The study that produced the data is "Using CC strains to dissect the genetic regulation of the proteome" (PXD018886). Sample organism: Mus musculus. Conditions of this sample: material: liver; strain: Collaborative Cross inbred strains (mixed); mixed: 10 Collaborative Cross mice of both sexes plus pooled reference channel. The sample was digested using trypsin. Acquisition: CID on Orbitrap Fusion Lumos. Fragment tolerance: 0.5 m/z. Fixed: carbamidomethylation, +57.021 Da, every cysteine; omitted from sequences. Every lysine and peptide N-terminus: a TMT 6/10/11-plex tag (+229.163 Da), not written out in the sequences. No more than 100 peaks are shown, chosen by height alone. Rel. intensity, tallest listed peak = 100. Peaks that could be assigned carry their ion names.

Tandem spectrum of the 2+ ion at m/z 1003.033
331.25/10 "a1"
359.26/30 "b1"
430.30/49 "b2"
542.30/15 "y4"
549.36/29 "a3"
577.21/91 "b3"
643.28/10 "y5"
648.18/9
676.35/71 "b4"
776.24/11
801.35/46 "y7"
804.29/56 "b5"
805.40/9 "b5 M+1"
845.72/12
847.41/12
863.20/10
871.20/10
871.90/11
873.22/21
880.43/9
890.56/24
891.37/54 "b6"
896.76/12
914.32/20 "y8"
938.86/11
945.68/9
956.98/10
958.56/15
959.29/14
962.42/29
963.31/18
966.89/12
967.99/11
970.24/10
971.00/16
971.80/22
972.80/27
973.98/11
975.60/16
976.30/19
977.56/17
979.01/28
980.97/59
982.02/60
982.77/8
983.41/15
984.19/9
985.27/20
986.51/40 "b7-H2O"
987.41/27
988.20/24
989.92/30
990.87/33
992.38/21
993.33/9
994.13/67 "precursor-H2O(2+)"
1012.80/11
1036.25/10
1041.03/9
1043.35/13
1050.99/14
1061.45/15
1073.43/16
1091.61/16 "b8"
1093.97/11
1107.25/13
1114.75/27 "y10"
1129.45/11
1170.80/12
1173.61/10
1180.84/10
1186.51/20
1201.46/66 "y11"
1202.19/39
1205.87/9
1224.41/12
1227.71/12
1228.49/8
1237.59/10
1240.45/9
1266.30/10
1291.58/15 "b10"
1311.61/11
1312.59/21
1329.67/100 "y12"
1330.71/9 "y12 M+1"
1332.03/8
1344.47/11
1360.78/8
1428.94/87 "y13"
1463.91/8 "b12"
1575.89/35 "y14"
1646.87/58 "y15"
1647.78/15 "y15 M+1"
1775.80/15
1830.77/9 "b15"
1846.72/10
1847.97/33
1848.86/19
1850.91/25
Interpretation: EAFVQSISLSATGYFR (high)
PTMs: only the fixed ones
Molecular formula: C89[13C]4H142N21[15N]O27
Calculated monoisotopic mass: 2004.0519 Da
Intensity explained: 47%
Bond coverage: 12 of 15
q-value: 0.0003
Protein: Aldehyde oxidase 3 (Aox3, G3X982)
Protein positions: 1124-1139
Measured neutral mass: 2004.051 Da